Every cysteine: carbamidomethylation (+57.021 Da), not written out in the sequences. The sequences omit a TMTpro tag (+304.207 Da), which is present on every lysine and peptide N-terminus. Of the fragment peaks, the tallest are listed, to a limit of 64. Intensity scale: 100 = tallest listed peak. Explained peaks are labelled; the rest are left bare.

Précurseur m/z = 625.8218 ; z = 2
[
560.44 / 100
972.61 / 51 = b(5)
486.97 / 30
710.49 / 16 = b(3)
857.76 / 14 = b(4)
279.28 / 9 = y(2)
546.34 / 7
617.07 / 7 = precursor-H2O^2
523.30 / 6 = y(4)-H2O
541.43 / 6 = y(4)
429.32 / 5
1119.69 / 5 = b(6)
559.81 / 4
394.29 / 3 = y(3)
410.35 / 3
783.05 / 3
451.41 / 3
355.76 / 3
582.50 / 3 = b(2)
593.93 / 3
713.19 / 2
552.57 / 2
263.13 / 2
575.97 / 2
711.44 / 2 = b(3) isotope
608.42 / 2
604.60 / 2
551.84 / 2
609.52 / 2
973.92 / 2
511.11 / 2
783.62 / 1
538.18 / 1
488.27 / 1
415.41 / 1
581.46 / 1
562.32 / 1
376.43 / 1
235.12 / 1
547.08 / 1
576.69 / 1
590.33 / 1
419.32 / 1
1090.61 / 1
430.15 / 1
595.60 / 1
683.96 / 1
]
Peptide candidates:
  NYQFDFL (prob. 0.99)
Modified residues: only the fixed ones | Share of listed intensity explained: 38% | Bond coverage: 5 of 6 | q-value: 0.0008 | Residues the ladder does not order: N1-Y2

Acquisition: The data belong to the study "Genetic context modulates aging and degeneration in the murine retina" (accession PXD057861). Organism of origin: Mus musculus. Cleavage enzyme: trypsin. The peptide ions were fragmented by CID; the mass spectrometer was Orbitrap Eclipse. Low-resolution MS/MS; allow 0.5 m/z on fragment masses.